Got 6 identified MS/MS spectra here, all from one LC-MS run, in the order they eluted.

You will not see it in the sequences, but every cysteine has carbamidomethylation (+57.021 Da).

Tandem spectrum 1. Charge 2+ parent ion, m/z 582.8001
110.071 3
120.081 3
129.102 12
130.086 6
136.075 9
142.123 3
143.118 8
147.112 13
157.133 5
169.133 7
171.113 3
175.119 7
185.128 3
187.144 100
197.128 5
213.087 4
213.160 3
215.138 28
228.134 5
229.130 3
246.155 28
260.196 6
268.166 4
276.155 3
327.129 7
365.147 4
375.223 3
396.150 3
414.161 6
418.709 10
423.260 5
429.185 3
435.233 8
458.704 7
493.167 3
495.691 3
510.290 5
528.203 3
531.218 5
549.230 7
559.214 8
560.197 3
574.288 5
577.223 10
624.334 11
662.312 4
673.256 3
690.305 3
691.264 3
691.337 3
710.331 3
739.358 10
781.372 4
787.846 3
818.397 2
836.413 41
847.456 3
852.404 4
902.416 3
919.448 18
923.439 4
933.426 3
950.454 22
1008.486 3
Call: TLNPDNSYIK, probability 0.99
Monoisotopic mass: 1163.5823 Da
Peak annotations: 129.10 [y1-H2O] | 130.09 [y1-NH3] | 136.08 [immonium Y] | 147.11 [y1] | 187.14 [a2] | 197.13 [b2-H2O] | 213.09 [int. PD] | 215.14 [b2] | 228.13 [int. LN] | 260.20 [y2] | 327.13 [int. NPD] | 365.15 [int. NSY] | 414.16 [int. PDNS] | 418.71 [y7++] | 423.26 [y3] | 510.29 [y4] | 574.29 [precursor-NH3++] | 577.22 [int. PDNSY] | 624.33 [y5] | 690.31 [int. PDNSYI] | 739.36 [y6] | 818.40 [y7-H2O] | 836.41 [y7] | 933.43 [y8-NH3] | 950.45 [y8]

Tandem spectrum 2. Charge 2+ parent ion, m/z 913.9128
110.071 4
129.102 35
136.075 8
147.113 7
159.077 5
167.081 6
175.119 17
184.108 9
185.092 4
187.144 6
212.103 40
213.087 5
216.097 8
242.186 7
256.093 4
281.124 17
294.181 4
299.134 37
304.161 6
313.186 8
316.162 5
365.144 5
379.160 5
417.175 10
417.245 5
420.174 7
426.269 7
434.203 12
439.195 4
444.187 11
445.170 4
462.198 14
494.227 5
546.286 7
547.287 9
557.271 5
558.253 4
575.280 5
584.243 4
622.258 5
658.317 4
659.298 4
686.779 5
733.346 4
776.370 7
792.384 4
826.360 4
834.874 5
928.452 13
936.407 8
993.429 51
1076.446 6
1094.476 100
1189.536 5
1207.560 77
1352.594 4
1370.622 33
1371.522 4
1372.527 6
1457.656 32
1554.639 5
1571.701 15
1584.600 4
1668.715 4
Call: SAPNSYLTGCTEEIER, probability 0.99
Monoisotopic mass: 1825.8152 Da
Peak annotations: 136.08 [immonium Y] | 159.08 [b2] | 175.12 [y1] | 184.11 [int. PN-CO] | 212.10 [int. PN] | 281.12 [int. PNS-H2O] | 299.13 [int. PNS] | 304.16 [y2] | 365.14 [int. NSY] | 417.25 [y3] | 439.20 [b5-H2O] | 462.20 [int. PNSY] | 546.29 [y4] | 575.28 [int. PNSYL] | 733.35 [b7] | 776.37 [y6] | 826.36 [y14-NH3++] | 834.87 [y14++] | 936.41 [y7] | 993.43 [y8] | 1094.48 [y9] | 1207.56 [y10] | 1370.62 [y11] | 1457.66 [y12] | 1571.70 [y13]

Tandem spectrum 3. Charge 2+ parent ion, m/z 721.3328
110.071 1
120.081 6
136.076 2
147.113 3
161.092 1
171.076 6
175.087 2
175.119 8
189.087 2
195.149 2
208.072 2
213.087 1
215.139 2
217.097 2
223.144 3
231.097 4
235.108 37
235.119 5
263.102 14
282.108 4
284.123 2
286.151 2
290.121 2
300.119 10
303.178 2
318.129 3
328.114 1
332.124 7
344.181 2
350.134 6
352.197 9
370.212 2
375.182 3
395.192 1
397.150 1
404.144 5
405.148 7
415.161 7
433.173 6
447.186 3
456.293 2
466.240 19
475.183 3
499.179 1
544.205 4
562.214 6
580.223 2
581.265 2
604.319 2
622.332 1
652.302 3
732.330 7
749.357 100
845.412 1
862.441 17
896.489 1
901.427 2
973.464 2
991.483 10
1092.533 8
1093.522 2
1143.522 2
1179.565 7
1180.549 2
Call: DFSTEIPADYQR, probability 0.99
Monoisotopic mass: 1440.6521 Da
Peak annotations: 120.08 [immonium F] | 136.08 [immonium Y] | 161.09 [int. ST-CO] | 171.08 [int. ST-H2O] | 175.12 [y1] | 189.09 [int. ST] | 213.09 [int. TE-H2O] | 231.10 [int. TE] | 235.11 [a2] | 263.10 [b2] | 284.12 [int. PAD] | 286.15 [y2-NH3] | 300.12 [int. STE-H2O] | 303.18 [y2] | 318.13 [int. STE] | 332.12 [b3-H2O] | 344.18 [int. TEI] | 350.13 [b3] | 375.18 [y6++] | 433.17 [b4-H2O] | 447.19 [int. PADY] | 466.24 [y3] | 562.21 [b5-H2O] | 580.22 [b5] | 581.27 [y4] | 652.30 [y5] | 732.33 [y6-NH3] | 749.36 [y6] | 845.41 [y7-NH3] | 862.44 [y7] | 973.46 [y8-H2O] | 991.48 [y8] | 1092.53 [y9] | 1179.57 [y10]

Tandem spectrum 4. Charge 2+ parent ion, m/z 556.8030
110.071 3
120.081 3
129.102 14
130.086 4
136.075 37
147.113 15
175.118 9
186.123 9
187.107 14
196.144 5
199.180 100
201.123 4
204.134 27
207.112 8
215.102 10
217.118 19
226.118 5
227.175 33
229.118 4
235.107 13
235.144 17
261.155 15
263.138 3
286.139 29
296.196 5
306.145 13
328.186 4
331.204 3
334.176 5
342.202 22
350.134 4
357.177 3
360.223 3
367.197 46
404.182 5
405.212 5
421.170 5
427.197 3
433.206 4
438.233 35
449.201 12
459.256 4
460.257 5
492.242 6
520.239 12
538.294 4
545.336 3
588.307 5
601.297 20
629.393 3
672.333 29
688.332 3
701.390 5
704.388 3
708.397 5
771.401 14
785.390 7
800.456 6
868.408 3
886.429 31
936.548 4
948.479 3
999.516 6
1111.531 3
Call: LLDVAYAYGK, probability 0.99
Monoisotopic mass: 1111.5914 Da
Peak annotations: 129.10 [y1-H2O] | 130.09 [y1-NH3] | 136.08 [immonium Y] | 147.11 [y1] | 186.12 [y2-H2O] | 187.11 [y2-NH3] | 199.18 [a2] | 201.12 [int. LD-CO] | 204.13 [y2] | 207.11 [int. AY-CO] | 215.10 [int. DV] | 227.18 [b2] | 229.12 [int. LD] | 235.11 [int. AY] | 286.14 [int. DVA] | 306.15 [int. AYA] | 328.19 [int. LDV] | 334.18 [int. VAY] | 342.20 [b3] | 367.20 [y3] | 405.21 [int. VAYA] | 438.23 [y4] | 449.20 [int. DVAY] | 601.30 [y5] | 672.33 [y6] | 771.40 [y7] | 886.43 [y8] | 948.48 [b9-H2O] | 999.52 [y9]

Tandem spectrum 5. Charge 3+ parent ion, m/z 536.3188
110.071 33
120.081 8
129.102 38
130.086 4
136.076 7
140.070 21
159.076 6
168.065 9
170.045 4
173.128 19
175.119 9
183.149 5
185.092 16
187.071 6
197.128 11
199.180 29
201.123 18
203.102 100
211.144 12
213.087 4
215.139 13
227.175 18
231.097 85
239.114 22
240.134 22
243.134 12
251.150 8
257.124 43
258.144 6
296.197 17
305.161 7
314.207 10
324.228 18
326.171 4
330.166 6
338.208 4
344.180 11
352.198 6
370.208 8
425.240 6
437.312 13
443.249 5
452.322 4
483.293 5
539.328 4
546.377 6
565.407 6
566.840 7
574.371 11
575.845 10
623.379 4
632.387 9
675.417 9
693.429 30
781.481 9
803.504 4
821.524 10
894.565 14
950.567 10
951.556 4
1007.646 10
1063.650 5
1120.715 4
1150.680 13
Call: TEILSLEKPLLLHT, probability 0.99
Monoisotopic mass: 1605.9342 Da
Peak annotations: 110.07 [immonium H] | 173.13 [int. LS-CO] | 183.15 [int. PL-CO] | 199.18 [int. IL-CO] | 201.12 [int. LS] | 203.10 [a2] | 211.14 [int. PL] | 213.09 [b2-H2O] | 215.14 [int. EI-CO] | 227.18 [int. IL] | 231.10 [b2] | 239.11 [y2-H2O] | 240.13 [int. EK-H2O] | 243.13 [int. EI] | 251.15 [int. LH] | 257.12 [y2] | 258.14 [int. EK] | 296.20 [int. ILS-H2O] | 314.21 [int. ILS] | 324.23 [int. PLL] | 326.17 [b3-H2O] | 330.17 [int. SLE] | 344.18 [b3] | 352.20 [y3-H2O] | 370.21 [y3] | 437.31 [int. PLLL] | 443.25 [int. EILS] | 452.32 [int. KPLL] | 483.29 [y4] | 566.84 [y10-H2O++] | 574.37 [int. PLLLH] | 575.85 [y10++] | 623.38 [y11-H2O++] | 632.39 [y11++] | 675.42 [y6-H2O] | 693.43 [y6] | 821.52 [y7] | 950.57 [y8] | 1063.65 [y9] | 1150.68 [y10]

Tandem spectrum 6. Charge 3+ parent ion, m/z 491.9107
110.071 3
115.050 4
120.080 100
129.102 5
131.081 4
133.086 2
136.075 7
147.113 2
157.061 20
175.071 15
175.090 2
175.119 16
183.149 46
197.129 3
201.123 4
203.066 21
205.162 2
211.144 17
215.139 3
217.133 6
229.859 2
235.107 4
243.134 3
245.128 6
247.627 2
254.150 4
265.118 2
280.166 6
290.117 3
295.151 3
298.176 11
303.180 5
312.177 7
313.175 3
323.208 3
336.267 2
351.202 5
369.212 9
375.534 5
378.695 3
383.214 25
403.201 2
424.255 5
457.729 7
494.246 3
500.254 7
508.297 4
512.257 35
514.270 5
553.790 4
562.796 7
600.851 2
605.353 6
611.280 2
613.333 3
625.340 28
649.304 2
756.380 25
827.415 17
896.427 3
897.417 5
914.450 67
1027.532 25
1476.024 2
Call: SDFPLSAMLEAHR, probability 0.99
Monoisotopic mass: 1472.7082 Da
Peak annotations: 110.07 [immonium H] | 120.08 [immonium F] | 175.07 [a2] | 175.12 [y1] | 183.15 [int. PL-CO] | 201.12 [int. LS] | 203.07 [b2] | 211.14 [int. PL] | 215.14 [int. LE-CO] | 217.13 [int. FP-CO] | 243.13 [int. LE] | 245.13 [int. FP] | 247.63 [y4-H2O++] | 280.17 [int. PLS-H2O] | 290.12 [int. SAM] | 295.15 [y2-NH3] | 298.18 [int. PLS] | 312.18 [y2] | 313.18 [y5++] | 369.21 [int. PLSA] | 375.53 [y10+++] | 378.70 [y6++] | 383.21 [y3] | 403.20 [int. LSAM] | 457.73 [y8++] | 494.25 [y4-H2O] | 500.25 [int. PLSAM] | 512.26 [y4] | 514.27 [y9++] | 553.79 [y10-H2O++] | 562.80 [y10++] | 613.33 [int. PLSAML] | 625.34 [y5] | 756.38 [y6] | 827.42 [y7] | 897.42 [y8-NH3] | 914.45 [y8] | 1027.53 [y9]

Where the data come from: Material from Homo sapiens was analysed. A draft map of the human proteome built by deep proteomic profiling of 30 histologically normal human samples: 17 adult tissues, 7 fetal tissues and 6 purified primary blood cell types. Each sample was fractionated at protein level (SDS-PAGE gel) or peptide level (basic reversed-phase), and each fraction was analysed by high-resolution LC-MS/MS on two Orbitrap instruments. Conditions of this sample: clinical group: histologically normal; time: adult; material: B cells; extract: basic reversed-phase peptide fractionation; method: basic reversed-phase fractionation, LTQ Orbitrap Elite; fraction: 22. Fragmentation | HCD.